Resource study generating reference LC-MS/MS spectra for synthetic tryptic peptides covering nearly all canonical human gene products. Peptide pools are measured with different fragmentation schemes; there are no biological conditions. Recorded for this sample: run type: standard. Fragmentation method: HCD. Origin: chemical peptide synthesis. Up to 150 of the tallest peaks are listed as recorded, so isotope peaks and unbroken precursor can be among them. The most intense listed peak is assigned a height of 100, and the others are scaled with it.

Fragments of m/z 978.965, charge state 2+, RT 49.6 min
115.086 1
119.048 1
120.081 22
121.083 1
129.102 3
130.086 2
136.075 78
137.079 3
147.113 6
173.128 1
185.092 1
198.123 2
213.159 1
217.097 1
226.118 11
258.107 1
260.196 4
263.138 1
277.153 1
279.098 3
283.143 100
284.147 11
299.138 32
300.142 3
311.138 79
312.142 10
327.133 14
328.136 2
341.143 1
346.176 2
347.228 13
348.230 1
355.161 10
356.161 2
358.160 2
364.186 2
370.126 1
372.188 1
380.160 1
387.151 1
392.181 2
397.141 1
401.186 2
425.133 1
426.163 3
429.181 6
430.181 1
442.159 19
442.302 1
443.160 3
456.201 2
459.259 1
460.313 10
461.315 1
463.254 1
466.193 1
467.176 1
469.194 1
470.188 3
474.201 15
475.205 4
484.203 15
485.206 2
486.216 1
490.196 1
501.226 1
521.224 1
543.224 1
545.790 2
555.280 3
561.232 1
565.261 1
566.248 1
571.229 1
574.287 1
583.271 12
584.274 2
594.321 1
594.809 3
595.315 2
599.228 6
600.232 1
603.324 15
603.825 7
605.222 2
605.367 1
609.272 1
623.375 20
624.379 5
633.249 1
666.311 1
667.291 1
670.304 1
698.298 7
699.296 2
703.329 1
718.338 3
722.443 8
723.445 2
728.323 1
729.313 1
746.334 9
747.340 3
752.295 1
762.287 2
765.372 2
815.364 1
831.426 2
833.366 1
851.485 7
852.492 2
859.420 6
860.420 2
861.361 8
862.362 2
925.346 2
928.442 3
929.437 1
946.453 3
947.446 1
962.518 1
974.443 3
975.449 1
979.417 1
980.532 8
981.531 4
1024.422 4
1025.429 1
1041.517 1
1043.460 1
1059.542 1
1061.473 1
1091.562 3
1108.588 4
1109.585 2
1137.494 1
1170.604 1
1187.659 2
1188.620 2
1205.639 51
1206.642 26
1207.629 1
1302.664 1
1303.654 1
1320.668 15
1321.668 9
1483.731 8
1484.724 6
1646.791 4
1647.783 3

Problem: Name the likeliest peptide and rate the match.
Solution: FYYYDPQEEVYLSLK [near certain]

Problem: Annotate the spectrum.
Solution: [(120.081, "imm. F"), (121.083, "imm. F 13C"), (129.102, "y(1)-H2O"), (130.086, "y(1)-NH3"), (136.075, "imm. Y"), (137.079, "imm. Y 13C"), (147.113, "y(1)"), (198.123, "int(PQ-CO)"), (226.118, "int(PQ)"), (258.107, "int(QE)"), (260.196, "y(2)"), (263.138, "int(VY)"), (277.153, "int(YL)"), (279.098, "int(YD)"), (283.143, "a(2)"), (284.147, "a(2) 13C"), (299.138, "int(YY-CO)"), (300.142, "int(YY-CO) 13C"), (311.138, "b(2)"), (312.142, "b(2) 13C"), (327.133, "int(YY)"), (328.136, "int(YY) 13C"), (341.143, "int(DPQ)"), (346.176, "int(YLS-H2O)"), (347.228, "y(3)"), (348.230, "y(3) 13C"), (355.161, "int(PQE)"), (356.161, "int(PQE) 13C"), (358.160, "int(EEV)"), (364.186, "int(YLS)"), (387.151, "int(QEE)"), (392.181, "int(EVY)"), (442.159, "int(YYD)"), (442.302, "y(4)-H2O"), (443.160, "int(YYD) 13C"), (460.313, "y(4)"), (461.315, "y(4) 13C"), (463.254, "int(VYLS)"), (470.188, "int(DPQE)"), (474.201, "b(3)"), (475.205, "b(3) 13C"), (484.203, "int(PQEE)"), (485.206, "int(PQEE) 13C"), (486.216, "int(QEEV)"), (490.196, "int(YYY)"), (521.224, "int(EEVY)"), (545.790, "y(9)-H2O++"), (583.271, "int(PQEEV)"), (584.274, "int(PQEEV) 13C"), (594.321, "y(10)-H2O++"), (594.809, "y(10)-NH3++"), (595.315, "y(10)-NH3++ 13C"), (603.324, "y(10)++"), (603.825, "y(10)++ 13C"), (605.222, "int(YYYD)"), (605.367, "y(5)-H2O"), (623.375, "y(5)"), (624.379, "y(5) 13C"), (722.443, "y(6)"), (723.445, "y(6) 13C"), (746.334, "int(PQEEVY)"), (747.340, "int(PQEEVY) 13C"), (752.295, "b(5)"), (851.485, "y(7)"), (852.492, "y(7) 13C"), (962.518, "y(8)-H2O"), (1091.562, "y(9)-NH3"), (1108.588, "y(9)"), (1109.585, "y(9) 13C"), (1188.620, "y(10)-NH3"), (1205.639, "y(10)"), (1206.642, "y(10) 13C"), (1302.664, "y(11)-H2O"), (1320.668, "y(11)"), (1321.668, "y(11) 13C"), (1483.731, "y(12)"), (1484.724, "y(12) 13C"), (1646.791, "y(13)"), (1647.783, "y(13) 13C")]

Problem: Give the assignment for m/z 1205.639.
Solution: Peak at m/z 1205.639, assigned y(10): the last 10 residues (PQEEVYLSLK), charge 1+.

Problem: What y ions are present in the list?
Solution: y1, y2, y3, y4, y5, y6, y7, y9, y10, y11, y12 and y13.

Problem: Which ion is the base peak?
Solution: Peak at m/z 283.143, assigned a(2): the first 2 residues (FY), charge 1+, minus CO.

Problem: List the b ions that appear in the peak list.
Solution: b2, b3 and b5.